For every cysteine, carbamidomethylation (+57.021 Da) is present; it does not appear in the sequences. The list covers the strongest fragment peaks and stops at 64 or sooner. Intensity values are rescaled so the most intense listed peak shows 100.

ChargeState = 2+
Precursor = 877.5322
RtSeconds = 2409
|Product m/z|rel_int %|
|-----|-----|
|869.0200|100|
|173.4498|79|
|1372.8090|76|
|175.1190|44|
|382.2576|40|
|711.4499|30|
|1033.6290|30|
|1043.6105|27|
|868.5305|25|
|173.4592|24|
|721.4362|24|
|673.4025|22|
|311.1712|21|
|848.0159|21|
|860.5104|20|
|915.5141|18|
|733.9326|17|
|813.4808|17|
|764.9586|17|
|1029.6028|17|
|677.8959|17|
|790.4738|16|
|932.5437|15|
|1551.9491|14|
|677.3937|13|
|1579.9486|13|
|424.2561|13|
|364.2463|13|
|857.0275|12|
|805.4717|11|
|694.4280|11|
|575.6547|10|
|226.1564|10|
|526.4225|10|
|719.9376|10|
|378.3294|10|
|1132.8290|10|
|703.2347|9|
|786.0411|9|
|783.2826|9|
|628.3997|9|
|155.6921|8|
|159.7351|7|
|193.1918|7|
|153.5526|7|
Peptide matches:
1) KPRPIEGHKPAAAILR (0.99)
Calculated mass: 1753.0475 Da
Bonds covered: 9 of 15
Species: Fusobacterium nucleatum
Stretches of unproven order: P4-E6, G7-H8, P10-A13
Identified fragments: 175.12 y1, 226.16 b2, 311.17 internal PAAA, 364.25 b3-H2O, 382.26 b3, 424.26 internal PAAAI, 677.39 b13++, 677.90 y13-H2O++, 694.43 y7-NH3, 711.45 y7, 721.44 b6, 733.93 b14++, 764.96 y14++, 790.47 b15++, 813.48 y15++, 868.53 prec-H2O++, 869.02 prec-NH3++, 915.51 b8, 1033.63 y10, 1043.61 b9, 1372.81 y13, 1551.95 a15, 1579.95 b15

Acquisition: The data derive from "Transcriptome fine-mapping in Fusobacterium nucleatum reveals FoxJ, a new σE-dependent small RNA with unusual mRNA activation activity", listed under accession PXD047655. Organism(s): Fusobacterium nucleatum subsp. nucleatum ATCC 23726. The sample: strain: ATCC 23726; material: cells; genome: NZ_CP028109.1. The peptides come from proteins digested with trypsin. Setup: Orbitrap Fusion, HCD.